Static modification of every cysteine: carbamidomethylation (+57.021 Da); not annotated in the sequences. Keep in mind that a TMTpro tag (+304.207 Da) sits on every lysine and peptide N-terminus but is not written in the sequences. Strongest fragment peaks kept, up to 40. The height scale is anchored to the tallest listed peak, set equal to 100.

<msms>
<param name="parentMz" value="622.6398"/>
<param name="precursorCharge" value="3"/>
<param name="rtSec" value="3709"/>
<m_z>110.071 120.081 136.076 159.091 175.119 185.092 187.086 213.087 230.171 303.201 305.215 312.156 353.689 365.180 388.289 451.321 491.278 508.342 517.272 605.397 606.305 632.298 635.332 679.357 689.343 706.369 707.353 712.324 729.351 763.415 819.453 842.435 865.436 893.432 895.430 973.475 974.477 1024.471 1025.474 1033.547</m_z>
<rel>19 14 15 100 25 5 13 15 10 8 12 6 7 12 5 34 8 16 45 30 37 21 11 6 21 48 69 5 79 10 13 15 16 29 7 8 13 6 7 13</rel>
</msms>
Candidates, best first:
- GEDTWMLPDVNER	99%
PTMs: only the fixed ones
Calculated mass: 1864.8950 Da
Error: +1.4 ppm
Bonds covered: 9 of 12
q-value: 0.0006
Source protein: CWF19-like protein 2 (CWF19L2, Q2TBE0)
Location: 54-66
Measured neutral mass: 1864.898 Da
Stretches of unproven order: G1-E2, V10-E12
Fragment assignments: 159.09 imm(W); 729.35 y6+; 707.35 b4+; 517.27 y4+; 606.31 b3+; 893.43 b5+; 175.12 y1+; 632.30 y5+; 689.34 b4-H2O+; 865.44 a5+; 213.09 internal PD; 842.44 y7+; 365.18 y6++; 305.22 tag ion; 491.28 b2+; 973.48 y8+; 1025.47 b6+ 13C; 679.36 a4+; 312.16 internal PDV; 1024.47 b6+; 185.09 internal PD-CO; 712.32 y6-NH3+

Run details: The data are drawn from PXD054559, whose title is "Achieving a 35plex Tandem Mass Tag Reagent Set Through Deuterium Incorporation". Source species: Homo sapiens. The digest was prepared with trypsin. Fragmentation: HCD.